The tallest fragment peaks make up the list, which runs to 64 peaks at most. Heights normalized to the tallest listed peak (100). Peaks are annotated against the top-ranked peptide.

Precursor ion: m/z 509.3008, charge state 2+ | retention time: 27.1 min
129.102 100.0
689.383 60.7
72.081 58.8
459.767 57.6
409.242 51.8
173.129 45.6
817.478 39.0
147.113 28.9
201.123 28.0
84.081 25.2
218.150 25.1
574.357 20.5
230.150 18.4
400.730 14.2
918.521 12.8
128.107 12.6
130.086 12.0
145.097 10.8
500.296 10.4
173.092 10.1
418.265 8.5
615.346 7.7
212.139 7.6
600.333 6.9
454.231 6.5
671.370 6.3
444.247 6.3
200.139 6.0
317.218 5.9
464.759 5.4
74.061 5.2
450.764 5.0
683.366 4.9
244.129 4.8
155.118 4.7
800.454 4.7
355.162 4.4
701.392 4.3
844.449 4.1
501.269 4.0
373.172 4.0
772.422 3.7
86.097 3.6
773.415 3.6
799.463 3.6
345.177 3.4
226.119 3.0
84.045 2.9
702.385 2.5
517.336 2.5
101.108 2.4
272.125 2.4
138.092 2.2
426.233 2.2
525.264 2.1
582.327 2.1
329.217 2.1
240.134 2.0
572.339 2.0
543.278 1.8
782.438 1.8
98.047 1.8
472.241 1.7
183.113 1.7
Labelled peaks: y1 = 147.113 | y2 = 218.150 | y3 = 317.218 | y4 = 418.265 | y5 = 517.336 | y6 = 574.357 | y7 = 689.383 | y8 = 817.478 | y8^2+ = 409.242 | y9 = 918.521 | y9^2+ = 459.767 | b2 = 201.123 | b3 = 329.217 | b4 = 444.247 | b5 = 501.269 | b6 = 600.333 | b7 = 701.392 | b8 = 800.454 | b8^2+ = 400.730 | y1-H2O = 129.102 | y1-NH3 = 130.086 | y2-H2O = 200.139 | y7-H2O = 671.370 | y8-H2O = 799.463 | y9-H2O^2+ = 450.764 | b2-H2O = 183.113 | b4-H2O = 426.233 | b6-H2O = 582.327 | b7-H2O = 683.366 | b8-H2O = 782.438 | a2 = 173.129 | a6 = 572.339 | parent-H2O^2+ = 500.296 | TK-H2O internal = 212.139 | TK internal = 230.150 | KD internal = 244.129 | DGV internal = 272.125 | TKD internal = 345.177 | DGVT internal = 373.172 | Imm-V = 72.081 | Imm-T = 74.061 | Imm-K-NH3 = 84.081 | Imm-K = 101.108
Peptide candidates: {"VTKDGVTVAK": "99%"}
Precursor mass error: +0.4 ppm; Matched intensity: 88%; Backbone bonds with an ion: 9 of 9; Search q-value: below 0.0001; Measured neutral mass: 1016.587 Da; Residues the ladder does not order: none

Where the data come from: The study's record names Homo sapiens and Mus musculus. The proteins were cleaved with trypsin. Spectra were acquired on Q Exactive.